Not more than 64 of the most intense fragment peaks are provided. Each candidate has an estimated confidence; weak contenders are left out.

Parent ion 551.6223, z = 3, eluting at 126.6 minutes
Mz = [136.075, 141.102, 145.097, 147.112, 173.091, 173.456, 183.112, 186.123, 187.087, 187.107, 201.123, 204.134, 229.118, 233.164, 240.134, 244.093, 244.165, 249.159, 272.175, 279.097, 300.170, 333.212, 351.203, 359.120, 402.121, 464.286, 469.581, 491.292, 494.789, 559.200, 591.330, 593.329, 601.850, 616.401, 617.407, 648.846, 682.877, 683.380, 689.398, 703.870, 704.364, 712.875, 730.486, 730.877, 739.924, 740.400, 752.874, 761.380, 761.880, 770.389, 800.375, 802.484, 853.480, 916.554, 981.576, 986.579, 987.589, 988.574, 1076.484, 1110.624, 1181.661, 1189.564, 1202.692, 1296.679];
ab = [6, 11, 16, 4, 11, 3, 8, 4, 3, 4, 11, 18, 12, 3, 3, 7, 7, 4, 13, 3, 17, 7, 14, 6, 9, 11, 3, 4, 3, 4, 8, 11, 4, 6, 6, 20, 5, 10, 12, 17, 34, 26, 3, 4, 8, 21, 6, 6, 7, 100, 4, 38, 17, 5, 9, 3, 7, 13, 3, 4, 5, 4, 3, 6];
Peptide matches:
#1 IDQDAEKLFELFGK 0.99
PTMs: none | Formula: C76H117N17O24 | Calculated mass: 1651.8457 Da | Explained intensity: 59% | From protein: Uncharacterized protein (WMQ36_09015, A0ABV1D403) | Measured neutral mass: 1651.845 Da
Peak annotations:
y1: 147.112
y2-H2O: 186.123
y2-NH3: 187.107
a2: 201.123
y2: 204.134
b2: 229.118
DQ internal: 244.093
y3: 351.203
DQD internal: 359.120
y4: 464.286
y8 2+: 491.292
y10 2+: 591.330
y5: 593.329
y11 2+: 648.846
y12-H2O 2+: 703.870
y12-NH3 2+: 704.364
y12 2+: 712.875
y6: 740.400
y13-H2O 2+: 761.380
y13-NH3 2+: 761.880
y13 2+: 770.389
b7: 800.375
y7: 853.480
y8: 981.576
y9: 1110.624
y10: 1181.661
b10: 1189.564
y11: 1296.679

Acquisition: Conditions of this sample: material: cell lysate; treatment: vehicle (DMSO); time: 4 h. Digestion enzyme: trypsin. The mass spectrometer was Orbitrap Fusion.